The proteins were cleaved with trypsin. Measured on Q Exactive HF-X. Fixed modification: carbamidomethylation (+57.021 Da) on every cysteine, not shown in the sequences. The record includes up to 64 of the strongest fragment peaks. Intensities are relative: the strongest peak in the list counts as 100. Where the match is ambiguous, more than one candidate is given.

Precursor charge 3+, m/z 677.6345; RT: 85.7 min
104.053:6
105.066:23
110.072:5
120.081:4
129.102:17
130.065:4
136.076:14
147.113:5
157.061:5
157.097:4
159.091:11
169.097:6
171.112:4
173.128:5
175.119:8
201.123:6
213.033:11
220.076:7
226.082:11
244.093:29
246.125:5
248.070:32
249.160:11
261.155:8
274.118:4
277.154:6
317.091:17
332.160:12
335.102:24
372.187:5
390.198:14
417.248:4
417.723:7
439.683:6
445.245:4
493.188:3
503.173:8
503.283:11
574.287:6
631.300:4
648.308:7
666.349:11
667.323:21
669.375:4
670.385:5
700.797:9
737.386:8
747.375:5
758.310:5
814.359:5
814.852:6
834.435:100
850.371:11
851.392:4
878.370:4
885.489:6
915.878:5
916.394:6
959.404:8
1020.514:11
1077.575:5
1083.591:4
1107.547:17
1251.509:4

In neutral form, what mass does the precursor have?
Evaluating 3 × (m/z − 1.00728) gives 2029.882 Da.

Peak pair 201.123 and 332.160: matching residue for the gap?
The gap equals 131.037 and corresponds to methionine (M), which has a residue mass of 131.040.

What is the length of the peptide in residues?
A total of 17 residues.

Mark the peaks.
175.119 is y1, 667.323 is y5, 700.797 is y11++, 758.310 is y12++, 814.852 is y13++, 850.371 is y14++, 959.404 is y16++, 201.123 is b2, 332.160 is b3, 173.128 is a2, 104.053 is imm M, 136.076 is imm Y

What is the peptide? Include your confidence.
ISMALDNGCMRDPTMYR
How sure: almost certain, 99%
Could also be: nothing close

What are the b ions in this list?
b2 and b3.

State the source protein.
glutamate--tRNA ligase (DPMN_099583, A0A9D4LF73, Dreissena polymorpha), residues 346 to 362.